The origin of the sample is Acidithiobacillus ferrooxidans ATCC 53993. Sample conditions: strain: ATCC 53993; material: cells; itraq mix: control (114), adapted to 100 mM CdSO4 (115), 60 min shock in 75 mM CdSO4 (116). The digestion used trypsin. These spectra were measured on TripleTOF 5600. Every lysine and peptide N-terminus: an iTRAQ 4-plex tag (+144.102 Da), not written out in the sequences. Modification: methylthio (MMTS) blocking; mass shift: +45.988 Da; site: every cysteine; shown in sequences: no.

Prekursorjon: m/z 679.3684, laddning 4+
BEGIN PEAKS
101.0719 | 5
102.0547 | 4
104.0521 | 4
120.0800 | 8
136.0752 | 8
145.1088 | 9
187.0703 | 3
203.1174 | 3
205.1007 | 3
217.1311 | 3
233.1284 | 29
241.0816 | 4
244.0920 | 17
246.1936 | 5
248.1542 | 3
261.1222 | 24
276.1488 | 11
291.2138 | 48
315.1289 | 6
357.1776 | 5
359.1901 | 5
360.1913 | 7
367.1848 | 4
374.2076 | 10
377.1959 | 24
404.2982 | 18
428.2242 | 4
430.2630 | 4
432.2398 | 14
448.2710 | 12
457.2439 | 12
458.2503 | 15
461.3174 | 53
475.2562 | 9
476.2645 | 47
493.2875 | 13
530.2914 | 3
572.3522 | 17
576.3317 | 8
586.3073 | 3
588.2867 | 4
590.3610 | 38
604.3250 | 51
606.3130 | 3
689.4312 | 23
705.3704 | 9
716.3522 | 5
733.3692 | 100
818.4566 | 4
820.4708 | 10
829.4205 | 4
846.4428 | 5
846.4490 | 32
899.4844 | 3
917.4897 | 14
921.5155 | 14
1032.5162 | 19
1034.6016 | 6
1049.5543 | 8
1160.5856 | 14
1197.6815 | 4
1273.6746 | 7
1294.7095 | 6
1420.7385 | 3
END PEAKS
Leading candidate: MTVQELADQLFPYLTMVEGLK
Match probability: 0.80
Runners-up: MTVQELADQLFPYLTMVEGIK (0.20)
I/L variants: identical fragment masses.
Interpreted peaks (best match):
* 733.3692 = b5
* 461.3174 = y3
* 604.3250 = b4
* 291.2138 = y1
* 476.2645 = b3
* 590.3610 = y4
* 846.4490 = b6
* 233.1284 = int(PY-CO)
* 377.1959 = b2
* 261.1222 = int(PY)
* 689.4312 = y5
* 1032.5162 = b8
* 404.2982 = y2
* 244.0920 = int(DQ)
* 572.3522 = y4-H2O
* 458.2503 = b3-H2O
* 1160.5856 = b9
* 917.4897 = b7
* 921.5155 = y7
* 448.2710 = a3
* 276.1488 = b1
* 374.2076 = int(PYL)
* 820.4708 = y6
* 705.3704 = a5
* 475.2562 = int(PYLT)
* 145.1088 = tag ion
* 120.0800 = imm F
* 136.0752 = imm Y
* 576.3317 = a4
* 1273.6746 = b10
* 1034.6016 = y8
* 315.1289 = int(ADQ)
* 1294.7095 = y10
* 359.1901 = b2-H2O
* 357.1776 = int(VQE)
* 716.3522 = b5-NH3
* 101.0719 = imm Q
* 104.0521 = imm M
* 818.4566 = a6
* 1197.6815 = y9
* 829.4205 = b6-NH3
* 102.0547 = imm E
* 187.0703 = int(AD)
* 248.1542 = a1
* 1420.7385 = b11
* 899.4844 = y14++
* 586.3073 = b4-H2O